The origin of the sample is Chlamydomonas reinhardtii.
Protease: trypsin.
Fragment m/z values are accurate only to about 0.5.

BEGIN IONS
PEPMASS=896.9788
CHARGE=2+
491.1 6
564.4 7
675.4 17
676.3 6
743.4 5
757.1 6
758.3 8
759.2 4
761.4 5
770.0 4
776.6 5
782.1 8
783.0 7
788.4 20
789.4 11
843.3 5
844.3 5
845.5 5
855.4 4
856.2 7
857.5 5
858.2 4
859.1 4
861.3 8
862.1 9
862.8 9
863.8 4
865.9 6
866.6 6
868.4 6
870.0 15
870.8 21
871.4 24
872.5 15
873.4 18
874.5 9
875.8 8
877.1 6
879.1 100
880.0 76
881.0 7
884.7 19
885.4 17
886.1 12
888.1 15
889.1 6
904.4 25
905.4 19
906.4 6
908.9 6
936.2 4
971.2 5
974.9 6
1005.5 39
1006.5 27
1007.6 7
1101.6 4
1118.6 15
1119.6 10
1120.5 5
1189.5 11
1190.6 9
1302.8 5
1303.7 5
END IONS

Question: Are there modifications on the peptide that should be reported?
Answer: No.

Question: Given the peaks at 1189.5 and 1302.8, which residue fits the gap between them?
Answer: The gap comes to 113.3. The residue that fits is leucine or isoleucine (L/I), residue mass 113.1.

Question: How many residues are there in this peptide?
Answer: Its length is 15 residues.

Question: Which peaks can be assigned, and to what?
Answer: 491.1 = b4 | 564.4 = y4 | 675.4 = b6 | 676.3 = b6 M+1 | 788.4 = b7 | 871.4 = b8-H2O | 872.5 = b8-H2O M+1 | 888.1 = prec-H2O++ | 904.4 = y7 | 1005.5 = y8 | 1006.5 = y8 M+1 | 1101.6 = y9-NH3 | 1118.6 = y9 | 1119.6 = y9 M+1 | 1189.5 = y10 | 1190.6 = y10 M+1 | 1302.8 = y11 | 1303.7 = y11 M+1

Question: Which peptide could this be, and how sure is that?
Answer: LDYVLALTPQDFLER - near certain, 99%

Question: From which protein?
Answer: Uncharacterized protein (CHLRE_08g359750v5, A8JGF8), residues 95 to 109; number of other genes with the same peptide: 1.

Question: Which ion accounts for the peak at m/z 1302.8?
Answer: That peak, m/z 1302.8, is y11: the last 11 residues (LALTPQDFLER), charge 1+.

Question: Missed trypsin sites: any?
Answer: The peptide contains none.

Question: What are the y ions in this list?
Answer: y4, y7, y8, y9, y10 and y11.